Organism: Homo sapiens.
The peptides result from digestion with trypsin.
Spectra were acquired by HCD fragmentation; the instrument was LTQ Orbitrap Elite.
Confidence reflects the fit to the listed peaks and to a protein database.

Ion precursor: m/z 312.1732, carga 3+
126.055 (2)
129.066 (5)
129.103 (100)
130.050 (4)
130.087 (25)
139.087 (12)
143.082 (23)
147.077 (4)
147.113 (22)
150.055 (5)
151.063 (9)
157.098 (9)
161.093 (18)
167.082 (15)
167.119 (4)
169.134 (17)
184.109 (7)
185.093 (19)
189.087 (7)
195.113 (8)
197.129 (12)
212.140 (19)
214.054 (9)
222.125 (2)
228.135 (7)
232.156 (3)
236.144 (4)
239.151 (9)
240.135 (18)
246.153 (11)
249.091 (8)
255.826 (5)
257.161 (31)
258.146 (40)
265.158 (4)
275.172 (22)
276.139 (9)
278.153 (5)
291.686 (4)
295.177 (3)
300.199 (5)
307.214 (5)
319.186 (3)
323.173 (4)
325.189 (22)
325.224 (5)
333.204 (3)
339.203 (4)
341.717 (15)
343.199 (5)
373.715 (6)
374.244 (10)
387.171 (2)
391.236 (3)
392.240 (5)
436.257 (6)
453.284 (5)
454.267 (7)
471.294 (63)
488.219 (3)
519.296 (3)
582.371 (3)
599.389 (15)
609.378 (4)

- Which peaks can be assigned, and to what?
  y1-H2O 129.10 | y4 471.29 | y2-NH3 258.15 | y2-H2O 257.16 | y1-NH3 130.09 | y1 147.11 | int(PVQ) 325.19 | y2 275.17 | a2 161.09 | y5 599.39 | y6-CH4SO^2+ 341.72 | y3 374.24 | b2 189.09 | y4-NH3 454.27 | y6^2+ 373.72 | y5^2+ 300.20 | int(KPV) 325.22 | y4-H2O 453.28 | y5-NH3^2+ 291.69

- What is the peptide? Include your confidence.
  STM(ox)KPVQK (0.99)

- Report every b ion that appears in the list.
  b2.

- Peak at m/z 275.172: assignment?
  Assignment for m/z 275.172: y2, i.e. the last 2 residues (QK), charge 1+.